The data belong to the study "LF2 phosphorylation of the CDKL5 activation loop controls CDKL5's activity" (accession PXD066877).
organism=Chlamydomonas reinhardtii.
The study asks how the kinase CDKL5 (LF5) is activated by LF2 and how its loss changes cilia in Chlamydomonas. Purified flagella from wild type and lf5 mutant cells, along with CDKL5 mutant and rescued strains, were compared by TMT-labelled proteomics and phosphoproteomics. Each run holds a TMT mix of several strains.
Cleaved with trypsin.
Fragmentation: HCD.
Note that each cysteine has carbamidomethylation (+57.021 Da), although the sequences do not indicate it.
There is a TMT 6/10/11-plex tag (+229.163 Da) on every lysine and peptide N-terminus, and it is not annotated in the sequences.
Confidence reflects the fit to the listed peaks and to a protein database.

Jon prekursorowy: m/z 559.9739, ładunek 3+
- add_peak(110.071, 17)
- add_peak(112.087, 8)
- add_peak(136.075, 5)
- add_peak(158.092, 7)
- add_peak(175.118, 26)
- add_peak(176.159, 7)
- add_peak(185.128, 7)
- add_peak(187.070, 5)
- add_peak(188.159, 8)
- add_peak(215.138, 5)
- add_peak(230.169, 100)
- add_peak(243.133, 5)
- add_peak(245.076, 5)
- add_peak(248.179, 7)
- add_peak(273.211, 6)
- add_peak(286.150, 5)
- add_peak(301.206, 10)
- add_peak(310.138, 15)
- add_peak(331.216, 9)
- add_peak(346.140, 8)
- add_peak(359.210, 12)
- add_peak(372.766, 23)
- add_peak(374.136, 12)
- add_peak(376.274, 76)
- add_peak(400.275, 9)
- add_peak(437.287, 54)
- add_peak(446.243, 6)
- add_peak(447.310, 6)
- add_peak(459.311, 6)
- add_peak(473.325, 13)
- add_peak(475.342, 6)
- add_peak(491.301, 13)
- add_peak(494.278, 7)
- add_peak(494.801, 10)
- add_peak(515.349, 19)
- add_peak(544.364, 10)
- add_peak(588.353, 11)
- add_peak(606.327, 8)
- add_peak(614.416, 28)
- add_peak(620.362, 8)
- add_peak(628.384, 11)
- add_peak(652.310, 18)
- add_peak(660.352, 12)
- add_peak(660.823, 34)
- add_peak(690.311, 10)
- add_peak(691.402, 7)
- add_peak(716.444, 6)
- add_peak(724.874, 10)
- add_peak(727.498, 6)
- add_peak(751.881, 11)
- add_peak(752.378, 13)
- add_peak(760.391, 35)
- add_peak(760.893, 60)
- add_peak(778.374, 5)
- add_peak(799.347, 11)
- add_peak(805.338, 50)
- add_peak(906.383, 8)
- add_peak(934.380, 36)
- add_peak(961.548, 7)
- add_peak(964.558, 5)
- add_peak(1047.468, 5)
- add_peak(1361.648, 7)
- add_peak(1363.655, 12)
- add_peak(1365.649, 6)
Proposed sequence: ESDEDEIVRK
Confidence in the match: almost certain
PTMs: only the fixed ones
Molecular formula: C65[13C]8H122N16[15N]2O26
Calculated monoisotopic mass: 1676.8987 Da
Precursor error: +0.7 ppm
Intensity explained: 48%
Bonds covered: 7 of 9
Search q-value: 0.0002
Order taken from the database: D3-E4, V8-R9
Peak annotations: {"y1": 376.274, "y4(2+)": 372.766, "y5(2+)": 437.287, "y6(2+)": 494.801, "y9(2+)": 660.352, "b1": 359.210, "b2": 446.243, "b4": 690.311, "b5": 805.338, "b6": 934.380, "b7": 1047.468, "y2-17": 515.349, "y3-17": 614.416, "y4-17": 727.498, "a1": 331.216, "a6": 906.383, "imm(R-17)": 112.087, "cleaved tag": 230.169}